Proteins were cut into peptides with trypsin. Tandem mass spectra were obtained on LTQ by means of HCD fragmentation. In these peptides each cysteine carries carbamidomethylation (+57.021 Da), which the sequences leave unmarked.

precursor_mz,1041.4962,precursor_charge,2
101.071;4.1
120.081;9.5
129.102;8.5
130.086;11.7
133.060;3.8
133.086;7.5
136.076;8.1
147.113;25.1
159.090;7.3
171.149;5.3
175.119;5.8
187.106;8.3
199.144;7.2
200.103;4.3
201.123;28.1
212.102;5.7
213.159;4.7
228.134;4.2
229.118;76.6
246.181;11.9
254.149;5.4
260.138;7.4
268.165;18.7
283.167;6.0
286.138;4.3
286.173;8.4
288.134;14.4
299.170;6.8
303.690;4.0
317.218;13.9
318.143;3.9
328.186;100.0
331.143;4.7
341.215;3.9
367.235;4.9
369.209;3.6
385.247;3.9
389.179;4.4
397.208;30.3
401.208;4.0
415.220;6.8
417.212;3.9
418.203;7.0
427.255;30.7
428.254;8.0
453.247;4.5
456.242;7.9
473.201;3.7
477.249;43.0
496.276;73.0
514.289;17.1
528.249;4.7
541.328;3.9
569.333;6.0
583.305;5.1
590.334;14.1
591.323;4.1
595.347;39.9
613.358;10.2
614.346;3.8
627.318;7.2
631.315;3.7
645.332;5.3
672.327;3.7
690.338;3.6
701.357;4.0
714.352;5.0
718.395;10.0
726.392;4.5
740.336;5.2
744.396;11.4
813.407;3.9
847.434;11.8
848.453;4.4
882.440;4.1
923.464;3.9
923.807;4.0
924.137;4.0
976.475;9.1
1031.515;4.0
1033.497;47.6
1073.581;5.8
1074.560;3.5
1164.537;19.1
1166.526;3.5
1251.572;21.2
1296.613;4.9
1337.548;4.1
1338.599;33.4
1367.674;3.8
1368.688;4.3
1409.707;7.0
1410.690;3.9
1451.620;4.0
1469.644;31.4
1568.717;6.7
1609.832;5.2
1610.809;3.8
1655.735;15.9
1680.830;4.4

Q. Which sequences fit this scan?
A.
1) DIVVSVMSSMGEEQICAVK - almost certain

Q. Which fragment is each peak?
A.
| m/z | ion |
|---|---|
| 101.071 | Q immonium |
| 129.102 | y1-H2O+ |
| 130.086 | y1-NH3+ |
| 147.113 | y1+ |
| 171.149 | internal VV-CO |
| 187.106 | internal VS |
| 199.144 | internal VV |
| 201.123 | a2+ |
| 213.159 | internal IV |
| 229.118 | b2+ |
| 246.181 | y2+ |
| 317.218 | y3+ |
| 328.186 | b3+ |
| 331.143 | internal CAV |
| 385.247 | internal VVSV |
| 427.255 | b4+ |
| 477.249 | y4+ |
| 496.276 | b5-H2O+ |
| 514.289 | b5+ |
| 590.334 | y5+ |
| 595.347 | b6-H2O+ |
| 613.358 | b6+ |
| 718.395 | y6+ |
| 726.392 | b7-H2O+ |
| 744.396 | b7+ |
| 847.434 | y7+ |
| 976.475 | y8+ |
| 1033.497 | y9+ |
| 1164.537 | y10+ |
| 1251.572 | y11+ |
| 1338.599 | y12+ |
| 1451.620 | y13-H2O+ |
| 1469.644 | y13+ |
| 1568.717 | y14+ |
| 1655.735 | y15+ |

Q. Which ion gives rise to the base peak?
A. The m/z 328.186 peak is b3+, meaning the first 3 residues (DIV), charge 1+.

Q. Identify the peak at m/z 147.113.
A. That peak, m/z 147.113, is y1+: the last residue (K), charge 1+.